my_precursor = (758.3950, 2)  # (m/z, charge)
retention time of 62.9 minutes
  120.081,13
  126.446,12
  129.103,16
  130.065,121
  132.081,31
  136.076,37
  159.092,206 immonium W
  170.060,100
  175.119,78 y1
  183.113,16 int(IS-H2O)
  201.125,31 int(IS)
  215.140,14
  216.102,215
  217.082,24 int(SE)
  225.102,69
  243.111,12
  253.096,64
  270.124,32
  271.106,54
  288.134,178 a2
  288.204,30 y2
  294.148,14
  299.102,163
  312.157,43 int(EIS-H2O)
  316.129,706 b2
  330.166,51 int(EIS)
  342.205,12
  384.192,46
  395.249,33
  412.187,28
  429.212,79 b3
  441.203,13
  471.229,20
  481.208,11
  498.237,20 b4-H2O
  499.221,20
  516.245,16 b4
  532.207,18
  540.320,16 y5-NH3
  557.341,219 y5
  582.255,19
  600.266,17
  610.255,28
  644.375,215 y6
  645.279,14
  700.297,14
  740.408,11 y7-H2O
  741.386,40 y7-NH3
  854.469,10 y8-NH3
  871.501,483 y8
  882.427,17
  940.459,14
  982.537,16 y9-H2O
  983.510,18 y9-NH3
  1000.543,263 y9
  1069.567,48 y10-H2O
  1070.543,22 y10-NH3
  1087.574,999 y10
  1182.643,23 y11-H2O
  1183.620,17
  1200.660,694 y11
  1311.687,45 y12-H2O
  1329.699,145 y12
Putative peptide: WEISELNSPTALR 0.99
PTMs: none | Elemental formula: C67H106N18O22 | Monoisotopic mass: 1514.7729 Da | Precursor error: +1.7 ppm | Matched intensity: 78% | Precursor neutral mass: 1514.775 Da

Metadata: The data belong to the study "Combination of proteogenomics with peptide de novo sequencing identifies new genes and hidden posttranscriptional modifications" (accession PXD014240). The sample is from Sordaria macrospora. Sample conditions: strain: R19027 (wild type); genotype: wild type; genome: PRJNA391581; material: mycelium; time: 7 days; medium: BMM liquid medium; method: trypsin digestion, pH 8. Peptides were generated by digestion with trypsin.